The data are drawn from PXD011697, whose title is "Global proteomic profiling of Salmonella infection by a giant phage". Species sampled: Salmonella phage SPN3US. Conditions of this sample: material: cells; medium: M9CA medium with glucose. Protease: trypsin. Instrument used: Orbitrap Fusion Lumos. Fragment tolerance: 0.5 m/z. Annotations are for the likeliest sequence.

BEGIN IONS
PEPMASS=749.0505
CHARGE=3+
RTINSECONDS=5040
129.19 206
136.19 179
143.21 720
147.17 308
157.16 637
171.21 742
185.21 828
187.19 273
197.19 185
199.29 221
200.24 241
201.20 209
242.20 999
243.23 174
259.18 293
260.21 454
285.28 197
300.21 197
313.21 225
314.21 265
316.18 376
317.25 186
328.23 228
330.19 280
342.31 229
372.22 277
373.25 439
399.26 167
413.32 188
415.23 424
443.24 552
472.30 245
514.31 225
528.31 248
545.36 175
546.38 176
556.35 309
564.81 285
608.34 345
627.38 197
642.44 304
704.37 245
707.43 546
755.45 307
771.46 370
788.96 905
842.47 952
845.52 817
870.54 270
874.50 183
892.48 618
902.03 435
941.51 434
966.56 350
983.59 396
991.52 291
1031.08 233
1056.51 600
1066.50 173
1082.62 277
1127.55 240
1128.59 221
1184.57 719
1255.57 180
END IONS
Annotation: 147.17: y1 +K; 260.21: y2 +I; 704.37: y7; 892.48: y9 +ST; 991.52: y10 +V; 564.81: y11^2+ +H; 707.43: y14^2+ +GVE; 788.96: y15^2+ +Y; 845.52: y16^2+ +I; 902.03: y17^2+ +I; 966.56: y18^2+ +E; 1031.08: y19^2+ +E; 1066.50: y20^2+ +A; 185.21: b2 +LA; 314.21: b3 +E; 443.24: b4 +E; 556.35: b5 +I; 771.46: b14^2+; 129.19: y1-18; 242.20: y2-18; 874.50: y9-18; 157.16: a2; 528.31: a5; 472.30: y4-17 or y14^3+; 136.19: Imm-Y
Top hit: LAEEIIYGVEHVSTGASNDIK
Estimated probability: 99%
Modifications: none; Chemical formula: C98H157N25O35; Theoretical neutral mass: 2244.1274 Da; Precursor mass error: +1.0 ppm; Backbone bonds with an ion: 13 of 20; Order not fixed by the main ion series: G8-E10, S13-T14, G15-D19